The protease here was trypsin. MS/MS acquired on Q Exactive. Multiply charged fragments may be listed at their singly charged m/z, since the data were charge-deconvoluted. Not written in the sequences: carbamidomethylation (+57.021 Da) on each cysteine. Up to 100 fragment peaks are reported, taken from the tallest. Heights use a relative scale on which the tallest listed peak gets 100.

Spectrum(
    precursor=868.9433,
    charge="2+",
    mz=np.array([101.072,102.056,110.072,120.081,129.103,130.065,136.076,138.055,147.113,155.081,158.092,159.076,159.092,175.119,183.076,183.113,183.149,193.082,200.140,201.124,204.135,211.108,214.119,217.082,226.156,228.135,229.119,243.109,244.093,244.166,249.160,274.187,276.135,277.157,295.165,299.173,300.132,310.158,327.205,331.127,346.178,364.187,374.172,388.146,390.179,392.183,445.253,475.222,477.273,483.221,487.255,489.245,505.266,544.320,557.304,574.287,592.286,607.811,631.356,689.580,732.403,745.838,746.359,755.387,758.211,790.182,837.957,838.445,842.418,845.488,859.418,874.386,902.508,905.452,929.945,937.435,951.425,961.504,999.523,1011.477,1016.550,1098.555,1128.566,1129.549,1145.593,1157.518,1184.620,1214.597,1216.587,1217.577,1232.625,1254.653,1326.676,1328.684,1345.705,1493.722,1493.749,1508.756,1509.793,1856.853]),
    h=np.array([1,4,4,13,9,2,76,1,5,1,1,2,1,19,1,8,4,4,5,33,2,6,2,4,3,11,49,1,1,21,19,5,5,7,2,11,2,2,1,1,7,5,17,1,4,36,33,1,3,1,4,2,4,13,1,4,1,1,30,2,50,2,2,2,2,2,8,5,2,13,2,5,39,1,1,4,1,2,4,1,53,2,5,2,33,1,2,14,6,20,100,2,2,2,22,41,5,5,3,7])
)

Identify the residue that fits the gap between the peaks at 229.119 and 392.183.
The match is tyrosine (Y): gap 163.064, residue mass 163.063.

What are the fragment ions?
102.056 -> a1, 136.076 -> immonium Y, 158.092 -> y1-NH3, 175.119 -> y1, 201.124 -> a2, 211.108 -> b2-H2O, 214.119 -> int. NV, 217.082 -> int. SE, 229.119 -> b2, 244.093 -> int. EN, 249.160 -> int. YL-CO, 274.187 -> y2, 277.157 -> int. YL, 331.127 -> int. SEN, 364.187 -> a3, 374.172 -> b3-H2O, 388.146 -> int. SENG, 392.183 -> b3, 445.253 -> y4, 477.273 -> a4, 487.255 -> b4-H2O, 505.266 -> b4, 544.320 -> y5, 574.287 -> b5-H2O, 607.811 -> y12-H2O(2+), 631.356 -> y6, 732.403 -> y7, 845.488 -> y8, 902.508 -> y9, 999.523 -> y10-NH3, 1016.550 -> y10, 1128.566 -> y11-NH3, 1145.593 -> y11, 1232.625 -> y12, 1328.684 -> y13-NH3, 1345.705 -> y13

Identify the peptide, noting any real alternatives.
EVYLSENGLTSVGNVR
Estimated probability: 99%

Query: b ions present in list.
b2, b3 and b4.

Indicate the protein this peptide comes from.
Protein phosphatase 1, regulatory subunit, putative (Tb05.29K2.820, Q57VV4), residues 282 to 297.

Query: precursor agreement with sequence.
Calculated m/z 868.9443 implies an error of -1.2 ppm.